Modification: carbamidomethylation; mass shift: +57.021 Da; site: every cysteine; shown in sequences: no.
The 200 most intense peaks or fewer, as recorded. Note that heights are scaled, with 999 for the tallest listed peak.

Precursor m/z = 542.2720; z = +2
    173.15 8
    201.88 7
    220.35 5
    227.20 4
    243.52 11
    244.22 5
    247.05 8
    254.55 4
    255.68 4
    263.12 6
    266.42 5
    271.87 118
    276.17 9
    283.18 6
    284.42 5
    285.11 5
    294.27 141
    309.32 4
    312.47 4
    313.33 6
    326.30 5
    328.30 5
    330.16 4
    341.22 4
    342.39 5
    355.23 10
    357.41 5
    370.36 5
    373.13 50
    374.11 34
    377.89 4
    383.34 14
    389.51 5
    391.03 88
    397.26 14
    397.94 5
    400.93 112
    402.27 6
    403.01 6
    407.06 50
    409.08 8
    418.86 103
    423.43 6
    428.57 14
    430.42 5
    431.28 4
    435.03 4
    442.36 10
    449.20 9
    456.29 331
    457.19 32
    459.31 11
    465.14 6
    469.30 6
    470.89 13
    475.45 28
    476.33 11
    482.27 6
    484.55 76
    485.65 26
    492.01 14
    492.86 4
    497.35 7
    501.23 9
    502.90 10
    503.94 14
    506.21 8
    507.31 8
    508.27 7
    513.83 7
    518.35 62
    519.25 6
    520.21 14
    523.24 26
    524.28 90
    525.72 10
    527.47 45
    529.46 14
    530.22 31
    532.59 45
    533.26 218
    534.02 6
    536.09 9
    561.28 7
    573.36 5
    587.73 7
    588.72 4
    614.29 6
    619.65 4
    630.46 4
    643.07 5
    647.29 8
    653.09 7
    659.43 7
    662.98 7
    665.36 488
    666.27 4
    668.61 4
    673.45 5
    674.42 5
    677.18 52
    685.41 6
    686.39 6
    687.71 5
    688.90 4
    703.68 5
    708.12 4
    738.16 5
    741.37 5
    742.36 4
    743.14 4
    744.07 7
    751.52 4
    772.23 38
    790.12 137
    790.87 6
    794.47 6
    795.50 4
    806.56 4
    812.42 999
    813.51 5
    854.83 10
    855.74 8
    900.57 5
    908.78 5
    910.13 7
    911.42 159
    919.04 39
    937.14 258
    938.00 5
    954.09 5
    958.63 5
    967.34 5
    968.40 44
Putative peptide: GDVFEEIFK 99%
Chemical formula: C51H74N10O16 | Calculated monoisotopic mass: 1082.5284 Da | Error: +0.9 ppm | Explained intensity: 74% | Bonds covered: 6 of 8
Peak annotations: 271.87: b3+ | 294.27: y2+ | 391.03: a4+ | 400.93: b4-H2O+ | 407.06: y3+ | 418.86: b4+ | 456.29: y7++ | 518.35: y4-H2O+ | 519.25: y4-H2O+ iso1 | 530.22: b5-H2O+ | 533.26: p-H2O++ | 665.36: y5+ | 666.27: y5+ iso1 | 677.18: b6+ | 772.23: b7-H2O+ | 790.12: b7+ | 812.42: y6+ | 813.51: y6+ iso1 | 911.42: y7+ | 937.14: b8+ | 938.00: b8+ iso1

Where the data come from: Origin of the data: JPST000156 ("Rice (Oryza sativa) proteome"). Sample from Oryza sativa. Experimental condition: material: undifferentiated cultured cells; extract: tryptic digest; fraction: SCX fraction 2. The digesting enzyme was trypsin. The measurements were made on LTQ Orbitrap. Low-resolution MS/MS; allow 0.5 m/z on fragment masses.